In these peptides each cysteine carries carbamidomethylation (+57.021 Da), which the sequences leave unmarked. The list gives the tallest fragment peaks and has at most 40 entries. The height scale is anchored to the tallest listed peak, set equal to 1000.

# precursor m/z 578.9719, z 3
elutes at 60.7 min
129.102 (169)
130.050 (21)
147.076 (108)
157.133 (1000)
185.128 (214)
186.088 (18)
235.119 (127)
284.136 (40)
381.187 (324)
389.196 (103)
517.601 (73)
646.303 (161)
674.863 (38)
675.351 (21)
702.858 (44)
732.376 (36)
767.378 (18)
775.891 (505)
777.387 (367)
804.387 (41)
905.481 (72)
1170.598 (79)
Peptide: AISDTDKVKPGLEPHQ [0.99]
Chemical formula: C75H123N21O26; Monoisotopic mass: 1733.8948 Da; Precursor mass error: -0.5 ppm; Bonds covered: 8 of 15; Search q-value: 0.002; Protein match: Glutathione hydrolase proenzyme (ggt, Q88E09); Location: 347-362; Organism: Pseudomonas putida; Precursor neutral mass: 1733.894 Da; Cleavage: one end was not made by the enzyme; Residues the ladder does not order: A1-I2, T5-V8, P10-E13
Interpreted peaks: y1-NH3 = 130.050; y1 = 147.076; a2 = 157.133; b2 = 185.128; int. PH = 235.119; y2 = 284.136; y3 = 381.187; y7^2+ = 389.196; y14^3+ = 517.601; y12^2+ = 674.863; y13^2+ = 732.376; y14-NH3^2+ = 767.378; y14^2+ = 775.891; y7 = 777.387; y8 = 905.481

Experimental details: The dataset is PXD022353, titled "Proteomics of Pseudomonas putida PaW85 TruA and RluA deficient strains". Species sampled: Pseudomonas putida KT2440. Digest: trypsin. Note that the instrument was LTQ Orbitrap XL.